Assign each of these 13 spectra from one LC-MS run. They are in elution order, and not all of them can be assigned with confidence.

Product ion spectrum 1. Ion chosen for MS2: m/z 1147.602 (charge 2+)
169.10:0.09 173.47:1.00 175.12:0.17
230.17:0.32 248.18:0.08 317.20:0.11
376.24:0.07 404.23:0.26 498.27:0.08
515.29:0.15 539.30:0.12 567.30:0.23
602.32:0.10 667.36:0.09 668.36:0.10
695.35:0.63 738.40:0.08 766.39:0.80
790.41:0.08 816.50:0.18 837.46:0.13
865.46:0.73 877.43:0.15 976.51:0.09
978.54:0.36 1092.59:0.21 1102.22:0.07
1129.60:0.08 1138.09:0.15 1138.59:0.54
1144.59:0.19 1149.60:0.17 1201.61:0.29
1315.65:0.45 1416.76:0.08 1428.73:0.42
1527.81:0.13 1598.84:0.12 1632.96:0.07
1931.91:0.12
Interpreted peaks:
int. PA: 169.10
y1: 175.12
tag ion: 230.17
b1: 317.20
a2: 376.24
b2: 404.23
y5-NH3: 498.27
y5: 515.29
a3: 539.30
b3: 567.30
y6: 602.32
a4: 667.36
a4+i: 668.36
b4: 695.35
a5: 738.40
b5: 766.39
y8: 790.41
a6: 837.46
b6: 865.46
y9: 877.43
y10: 976.51
b7: 978.54
b8: 1092.59
p-H2O(2+): 1138.09
p-NH3(2+): 1138.59
y12: 1144.59
b9: 1149.60
y13: 1201.61
y14: 1315.65
b12: 1416.76
y15: 1428.73
y16: 1527.81
y17: 1598.84
Leading candidate: (+229.16)-SSYQAVINGPAVSSTSPTAAR as its M+1 isotope
Chance of being right: 99%
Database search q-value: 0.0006 | Protein: Putative actin binding protein (CTHT_0059400, G0SER2) | Residues: 15-35 | Organism: Chaetomium thermophilum | Measured neutral mass: 2293.189 Da (M+1 peak)

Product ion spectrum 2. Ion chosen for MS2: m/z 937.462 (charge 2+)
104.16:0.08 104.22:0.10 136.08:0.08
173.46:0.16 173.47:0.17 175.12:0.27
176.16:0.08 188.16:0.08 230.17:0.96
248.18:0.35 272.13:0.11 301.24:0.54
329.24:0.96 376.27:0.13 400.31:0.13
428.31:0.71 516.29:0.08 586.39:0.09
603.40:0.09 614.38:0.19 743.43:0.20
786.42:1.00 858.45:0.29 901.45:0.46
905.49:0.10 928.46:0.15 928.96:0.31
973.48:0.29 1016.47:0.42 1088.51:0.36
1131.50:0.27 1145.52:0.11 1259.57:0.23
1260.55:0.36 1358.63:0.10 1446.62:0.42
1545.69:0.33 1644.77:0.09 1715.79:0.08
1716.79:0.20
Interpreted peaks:
y1: 175.12
tag ion: 230.17
y2-NH3: 272.13
a1: 301.24
b1: 329.24
a2: 400.31
b2: 428.31
y4: 516.29
a3: 586.39
b3: 614.38
b4: 743.43
y7: 786.42
b5: 858.45
y8: 901.45
p-H2O(2+): 928.46
p-NH3(2+): 928.96
b6: 973.48
y9: 1016.47
b7: 1088.51
y10: 1131.50
b8: 1145.52
b9: 1259.57
b10: 1358.63
y12: 1446.62
y13: 1545.69
Leading candidate: (+229.16)-VVWEDDN(+0.98)GNVQVNR
Chance of being right: 99%
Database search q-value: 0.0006 | Protein: Glutamate dehydrogenase (CTHT_0027970, G0S7F6) | Residues: 51-64 | Organism: Chaetomium thermophilum | Measured neutral mass: 1872.909 Da

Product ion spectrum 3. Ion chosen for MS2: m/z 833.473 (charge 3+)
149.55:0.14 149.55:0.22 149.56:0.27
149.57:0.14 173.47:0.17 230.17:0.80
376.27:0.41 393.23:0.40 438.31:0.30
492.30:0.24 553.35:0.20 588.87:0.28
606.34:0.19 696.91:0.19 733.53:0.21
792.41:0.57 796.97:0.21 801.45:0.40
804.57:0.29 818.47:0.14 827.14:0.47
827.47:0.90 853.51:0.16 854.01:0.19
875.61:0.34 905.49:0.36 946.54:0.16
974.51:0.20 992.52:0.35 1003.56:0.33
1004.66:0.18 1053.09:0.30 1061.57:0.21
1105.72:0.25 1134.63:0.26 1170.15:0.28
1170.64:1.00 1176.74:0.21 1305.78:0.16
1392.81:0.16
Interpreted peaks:
tag ion: 230.17
y1: 376.27
b1: 393.23
y4(2+): 438.31
b2: 492.30
y6(2+): 553.35
y7(2+): 588.87
b3: 606.34
y9(2+): 696.91
y2: 733.53
b5: 792.41
y11(2+): 796.97
y3: 804.57
p-H2O(3+): 827.14
p-NH3(3+): 827.47
y12(2+): 853.51
y12(2+)+i: 854.01
y4: 875.61
b6: 905.49
y14(2+): 946.54
b7-H2O: 974.51
b7: 992.52
y15(2+): 1003.56
y16(2+): 1053.09
b16(2+): 1061.57
y7: 1176.74
y8: 1305.78
y9: 1392.81
Leading candidate: (+229.16)-YVNGELSLSEATEAAK(+229.16)K(+229.16) as its M+1 isotope
Chance of being right: 99%
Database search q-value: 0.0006 | Protein: protein disulfide-isomerase (CTHT_0065740, G0SGB6) | Residues: 277-293 | Organism: Chaetomium thermophilum | Measured neutral mass: 2497.397 Da (M+1 peak)

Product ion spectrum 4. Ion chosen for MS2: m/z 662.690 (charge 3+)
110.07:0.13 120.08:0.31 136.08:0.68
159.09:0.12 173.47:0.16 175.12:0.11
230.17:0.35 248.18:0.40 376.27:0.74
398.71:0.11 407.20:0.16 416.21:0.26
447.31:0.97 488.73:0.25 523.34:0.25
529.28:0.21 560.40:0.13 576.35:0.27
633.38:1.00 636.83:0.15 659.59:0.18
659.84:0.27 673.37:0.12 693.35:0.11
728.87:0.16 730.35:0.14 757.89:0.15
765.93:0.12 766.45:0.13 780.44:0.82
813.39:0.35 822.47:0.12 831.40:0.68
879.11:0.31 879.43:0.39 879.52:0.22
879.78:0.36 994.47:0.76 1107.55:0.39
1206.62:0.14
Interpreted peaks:
Imm-F: 120.08
Imm-Y: 136.08
tag ion: 230.17
y1: 376.27
y2: 447.31
b3: 529.28
y3: 576.35
y4: 633.38
b5: 730.35
y5: 780.44
b6-H2O: 813.39
b6: 831.40
y6: 879.52
b7: 994.47
b8: 1107.55
b9: 1206.62
Leading candidate: (+229.16)-SPN(+0.98)SNTYIVFGEAK(+229.16)
Chance of being right: 95%
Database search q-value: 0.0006 | Protein: Nascent polypeptide-associated complex subunit alpha (CTHT_0014480, G0S1Q9) | Residues: 97-110 | Organism: Chaetomium thermophilum | Measured neutral mass: 1985.048 Da

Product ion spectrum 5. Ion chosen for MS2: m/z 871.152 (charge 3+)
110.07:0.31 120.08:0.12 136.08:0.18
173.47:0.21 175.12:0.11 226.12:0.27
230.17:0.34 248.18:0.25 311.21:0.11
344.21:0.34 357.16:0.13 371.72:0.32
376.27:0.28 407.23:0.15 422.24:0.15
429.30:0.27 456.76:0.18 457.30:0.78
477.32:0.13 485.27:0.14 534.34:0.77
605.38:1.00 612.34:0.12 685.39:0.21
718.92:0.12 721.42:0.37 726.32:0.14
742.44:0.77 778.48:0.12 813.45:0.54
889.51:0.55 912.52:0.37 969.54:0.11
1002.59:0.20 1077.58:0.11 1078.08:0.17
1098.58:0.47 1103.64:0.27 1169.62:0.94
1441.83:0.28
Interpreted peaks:
Imm-H: 110.07
Imm-F: 120.08
int. PAG: 226.12
tag ion: 230.17
b1: 344.21
int. PMQ: 357.16
y5(2+): 371.72
y1: 376.27
a2: 429.30
b2: 457.30
y2: 477.32
y3: 534.34
y4: 605.38
b4: 685.39
y12(2+): 721.42
y5: 742.44
b5: 813.45
y6: 889.51
b6: 912.52
b7: 969.54
y7: 1002.59
y19(2+): 1077.58
y19(2+)+i: 1078.08
b8: 1098.58
y8: 1103.64
b9: 1169.62
y12: 1441.83
Leading candidate: (+229.16)-NIPMQVGEAPAGITLFHAGTK(+229.16) as its M+1 isotope
Chance of being right: 99%
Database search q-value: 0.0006 | Protein: Putative bifunctional purine biosynthetic protein (CTHT_0070180, G0SHI9) | Residues: 353-373 | Organism: Chaetomium thermophilum | Measured neutral mass: 2610.434 Da (M+1 peak)

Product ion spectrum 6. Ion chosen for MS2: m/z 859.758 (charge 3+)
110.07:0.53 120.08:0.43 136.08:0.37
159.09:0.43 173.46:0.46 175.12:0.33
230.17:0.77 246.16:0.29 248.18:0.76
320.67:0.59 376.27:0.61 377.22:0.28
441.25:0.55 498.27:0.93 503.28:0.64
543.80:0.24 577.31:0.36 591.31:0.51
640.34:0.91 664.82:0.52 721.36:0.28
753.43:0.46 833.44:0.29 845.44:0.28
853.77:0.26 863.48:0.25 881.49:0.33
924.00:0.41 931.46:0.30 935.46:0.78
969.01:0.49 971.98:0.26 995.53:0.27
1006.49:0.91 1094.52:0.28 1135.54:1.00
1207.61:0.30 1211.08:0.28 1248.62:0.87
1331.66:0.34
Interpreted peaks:
Imm-H: 110.07
Imm-F: 120.08
Imm-W: 159.09
y1: 175.12
tag ion: 230.17
y2: 246.16
b4(2+): 320.67
b5(2+): 377.22
b6(2+): 441.25
b7(2+): 498.27
b3: 503.28
b8(2+): 591.31
b4: 640.34
b9(2+): 664.82
b10(2+): 721.36
b5: 753.43
b6-H2O: 863.48
b6: 881.49
y8: 935.46
b7: 995.53
y9: 1006.49
y10: 1135.54
y11: 1248.62
y12-CH4SO: 1331.66
Leading candidate: (+229.16)-AAMHLQNWM(+15.99)IEAGFEQVEAR as its M+1 isotope
Chance of being right: 99%
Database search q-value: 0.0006 | Protein: S-adenosyl-L-methionine-dependent methyltransferase (CTHT_0029470, G0S859) | Residues: 229-248 | Organism: Chaetomium thermophilum | Measured neutral mass: 2576.252 Da (M+1 peak)

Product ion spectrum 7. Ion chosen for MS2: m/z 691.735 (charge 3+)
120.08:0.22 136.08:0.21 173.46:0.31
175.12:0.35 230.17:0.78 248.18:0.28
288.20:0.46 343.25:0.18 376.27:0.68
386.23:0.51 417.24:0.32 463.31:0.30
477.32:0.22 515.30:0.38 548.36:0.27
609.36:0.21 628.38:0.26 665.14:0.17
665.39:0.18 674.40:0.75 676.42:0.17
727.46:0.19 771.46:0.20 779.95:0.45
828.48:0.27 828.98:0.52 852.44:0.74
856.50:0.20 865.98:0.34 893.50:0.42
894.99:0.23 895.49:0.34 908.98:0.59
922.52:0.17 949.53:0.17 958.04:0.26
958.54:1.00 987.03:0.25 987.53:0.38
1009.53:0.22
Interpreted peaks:
y1: 175.12
tag ion: 230.17
y2: 288.20
b1: 343.25
y3: 417.24
b3: 515.30
y9(2+): 609.36
b4: 628.38
b5: 727.46
y12(2+): 779.95
b12(2+): 828.98
b6: 856.50
y14(2+): 865.98
b13(2+): 893.50
Leading candidate: (+229.16)-IGDLVESAGLK(+229.16)DELR
Chance of being right: 99%
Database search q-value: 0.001 | Protein: Phosphoacetylglucosamine mutase (CTHT_0052760, G0SDR9) | Residues: 320-334 | Organism: Chaetomium thermophilum | Measured neutral mass: 2072.183 Da

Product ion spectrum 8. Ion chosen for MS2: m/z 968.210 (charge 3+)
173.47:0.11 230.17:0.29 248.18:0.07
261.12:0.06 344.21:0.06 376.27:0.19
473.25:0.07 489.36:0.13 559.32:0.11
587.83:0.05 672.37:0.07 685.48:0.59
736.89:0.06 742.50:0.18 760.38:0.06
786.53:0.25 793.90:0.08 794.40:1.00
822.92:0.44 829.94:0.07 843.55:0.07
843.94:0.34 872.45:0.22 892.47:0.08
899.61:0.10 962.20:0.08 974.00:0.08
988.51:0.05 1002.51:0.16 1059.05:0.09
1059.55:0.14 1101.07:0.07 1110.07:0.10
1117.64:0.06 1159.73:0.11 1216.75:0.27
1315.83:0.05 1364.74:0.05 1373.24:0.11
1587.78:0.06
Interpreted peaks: no assignments
Leading candidate: unidentified
Measured neutral mass: 2901.608 Da

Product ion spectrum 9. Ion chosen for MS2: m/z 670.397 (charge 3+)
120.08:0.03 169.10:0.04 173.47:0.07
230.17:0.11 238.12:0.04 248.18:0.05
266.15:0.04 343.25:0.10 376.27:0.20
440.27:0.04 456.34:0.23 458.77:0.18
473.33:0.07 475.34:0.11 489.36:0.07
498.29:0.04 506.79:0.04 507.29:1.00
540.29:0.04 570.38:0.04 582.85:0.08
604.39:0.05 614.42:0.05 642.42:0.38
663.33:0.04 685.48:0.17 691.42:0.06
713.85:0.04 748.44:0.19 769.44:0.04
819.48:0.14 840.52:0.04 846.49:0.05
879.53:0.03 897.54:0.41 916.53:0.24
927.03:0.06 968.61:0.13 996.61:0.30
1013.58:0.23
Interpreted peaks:
int. PA: 169.10
tag ion: 230.17
int. PPA: 266.15
b1: 343.25
y1: 376.27
b2: 456.34
y7(2+): 458.77
y2: 475.34
y8-H2O(2+): 498.29
y8(2+): 507.29
y3: 604.39
a3: 614.42
b3: 642.42
y4: 691.42
y5: 748.44
y6: 819.48
b5: 840.52
b6-H2O: 879.53
b6: 897.54
y7: 916.53
a7: 968.61
b7: 996.61
y8: 1013.58
Leading candidate: (+229.16)-IIWPTGVPPAGSQ(+0.98)VK(+229.16)
Chance of being right: 99%
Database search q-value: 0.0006 | Protein: Bys1 family protein (CTHT_0027570, G0S763) | Residues: 126-140 | Organism: Chaetomium thermophilum | Measured neutral mass: 2008.169 Da

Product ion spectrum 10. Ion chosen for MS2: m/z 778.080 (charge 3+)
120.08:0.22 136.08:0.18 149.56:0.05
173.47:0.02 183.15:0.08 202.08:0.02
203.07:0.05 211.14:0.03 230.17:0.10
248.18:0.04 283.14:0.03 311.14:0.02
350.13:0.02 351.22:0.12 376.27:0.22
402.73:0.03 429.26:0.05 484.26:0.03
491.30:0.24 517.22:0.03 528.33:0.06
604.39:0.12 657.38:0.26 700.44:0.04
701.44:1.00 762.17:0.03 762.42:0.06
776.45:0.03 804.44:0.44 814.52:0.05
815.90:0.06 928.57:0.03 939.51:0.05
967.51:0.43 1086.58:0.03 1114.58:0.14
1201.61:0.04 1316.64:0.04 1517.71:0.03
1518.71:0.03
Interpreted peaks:
Imm-F: 120.08
Imm-Y: 136.08
int. LP-CO: 183.15
int. SN: 202.08
int. SD: 203.07
int. LP: 211.14
tag ion: 230.17
int. FY-CO: 283.14
int. FY: 311.14
int. FSD: 350.13
y4(2+): 351.22
y1: 376.27
b2: 429.26
y2: 491.30
b3: 528.33
y3: 604.39
b4: 657.38
y4: 701.44
a5: 776.45
b5: 804.44
y5: 814.52
y6: 928.57
a6: 939.51
b6: 967.51
a7: 1086.58
b7: 1114.58
b8: 1201.61
b9: 1316.64
b11: 1517.71
b11+i: 1518.71
Leading candidate: (+229.16)-AQVEFYFSDSNLPIDK(+229.16) as its M+1 isotope
Chance of being right: 99%
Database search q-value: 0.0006 | Protein: Uncharacterized protein (CTHT_0032500, G0S574) | Residues: 91-106 | Organism: Chaetomium thermophilum | Measured neutral mass: 2331.218 Da (M+1 peak)

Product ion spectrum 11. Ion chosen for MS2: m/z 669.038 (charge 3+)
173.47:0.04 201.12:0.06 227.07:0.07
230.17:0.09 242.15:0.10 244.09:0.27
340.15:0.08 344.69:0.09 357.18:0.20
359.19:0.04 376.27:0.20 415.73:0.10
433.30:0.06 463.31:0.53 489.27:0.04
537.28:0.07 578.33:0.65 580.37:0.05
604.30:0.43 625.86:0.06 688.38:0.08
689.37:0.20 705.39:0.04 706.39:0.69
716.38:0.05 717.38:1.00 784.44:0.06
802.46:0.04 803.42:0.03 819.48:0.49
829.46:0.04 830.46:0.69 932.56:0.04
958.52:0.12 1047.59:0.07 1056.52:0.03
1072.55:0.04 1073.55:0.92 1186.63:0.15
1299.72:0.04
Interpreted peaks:
tag ion: 230.17
int. LQ: 242.15
int. QD: 244.09
y4-H2O(2+): 344.69
int. LQD: 357.18
y1: 376.27
y2: 463.31
b2: 489.27
y3: 578.33
b3: 604.30
y4-H2O: 688.38
y4-NH3: 689.37
y4: 706.39
b4: 717.38
a5: 802.46
y5: 819.48
b5: 830.46
y6: 932.56
b6: 958.52
y7: 1047.59
b7-NH3: 1056.52
b7: 1073.55
b8: 1186.63
b9: 1299.72
Leading candidate: (+229.16)-C(+57.02)VDILQDILQN(+0.98)SK(+229.16)
Chance of being right: 99%
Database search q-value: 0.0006 | Protein: mitochondrial processing peptidase (CTHT_0055060, G0SBW8) | Residues: 174-186 | Organism: Chaetomium thermophilum | Measured neutral mass: 2004.092 Da

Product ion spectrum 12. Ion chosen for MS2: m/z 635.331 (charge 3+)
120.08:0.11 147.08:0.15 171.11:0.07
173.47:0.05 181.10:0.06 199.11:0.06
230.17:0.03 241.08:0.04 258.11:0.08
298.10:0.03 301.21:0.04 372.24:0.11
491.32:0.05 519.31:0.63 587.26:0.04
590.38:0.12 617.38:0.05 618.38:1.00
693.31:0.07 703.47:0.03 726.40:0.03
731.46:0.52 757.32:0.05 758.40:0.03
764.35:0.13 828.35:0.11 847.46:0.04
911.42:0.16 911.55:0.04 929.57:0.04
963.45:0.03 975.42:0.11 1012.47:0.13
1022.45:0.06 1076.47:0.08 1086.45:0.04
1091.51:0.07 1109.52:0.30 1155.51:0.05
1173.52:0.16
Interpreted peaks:
Imm-F: 120.08
y1: 147.08
int. PT-CO: 171.11
int. PT-H2O: 181.10
int. PT: 199.11
tag ion: 230.17
y2: 298.10
b1: 301.21
b2: 372.24
a3: 491.32
b3: 519.31
a4: 590.38
b4: 618.38
y6-CH4SO: 693.31
a5: 703.47
b5: 731.46
y6: 757.32
y7-CH4SO: 764.35
y7: 828.35
y8-CH4SO: 911.42
b7-H2O: 911.55
b7: 929.57
y8: 975.42
y9-CH4SO: 1012.47
y9: 1076.47
y10-CH4SO: 1109.52
y10-H2O: 1155.51
y10: 1173.52
Leading candidate: (+229.16)-AAFVLPTFAQM(+15.99)ALEQ + a sodium ion in place of a proton (+21.982 Da) (site open)
Chance of being right: 90%
Protein: Spermidine synthase-like protein (CTHT_0062570, G0SE62) | Residues: 282-296 | Organism: Chaetomium thermophilum | Measured neutral mass: 1902.971 Da

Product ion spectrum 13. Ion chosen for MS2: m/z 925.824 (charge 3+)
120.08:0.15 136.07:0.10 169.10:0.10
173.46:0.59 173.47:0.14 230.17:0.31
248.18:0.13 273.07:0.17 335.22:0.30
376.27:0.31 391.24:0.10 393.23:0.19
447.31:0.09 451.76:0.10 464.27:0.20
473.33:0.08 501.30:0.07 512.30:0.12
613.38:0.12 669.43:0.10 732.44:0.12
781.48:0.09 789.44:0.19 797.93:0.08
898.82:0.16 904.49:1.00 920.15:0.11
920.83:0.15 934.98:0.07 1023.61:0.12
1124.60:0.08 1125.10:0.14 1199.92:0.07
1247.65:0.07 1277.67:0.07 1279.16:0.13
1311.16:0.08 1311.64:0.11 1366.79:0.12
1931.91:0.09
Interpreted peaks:
Imm-Y: 136.07
tag ion: 230.17
y3(2+): 335.22
y1: 376.27
b1: 393.23
b2: 464.27
y3: 669.43
b5: 789.44
Leading candidate: (+229.16)-YAPVEIVDEVIAM(+15.99)WEDHRK(+229.16) as its M+1 isotope
Chance of being right: 80%
Measured neutral mass: 2774.450 Da (M+1 peak)

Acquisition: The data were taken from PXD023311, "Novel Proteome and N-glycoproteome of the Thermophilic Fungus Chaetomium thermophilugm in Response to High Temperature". Material from Thermochaetoides thermophila was analysed. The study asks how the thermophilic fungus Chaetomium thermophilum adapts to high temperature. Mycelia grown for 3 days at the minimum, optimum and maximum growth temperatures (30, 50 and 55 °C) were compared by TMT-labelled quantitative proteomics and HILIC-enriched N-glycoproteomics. Sample conditions: strain: CGMCC 3.17990; material: mycelium; medium: CCM medium; time: 3 days growth; temperature: 30, 50 and 55 °C mixed in one TMT set; fraction: 1. Protein digestion was performed with trypsin. Acquisition details: instrument Q Exactive Plus, fragmentation HCD.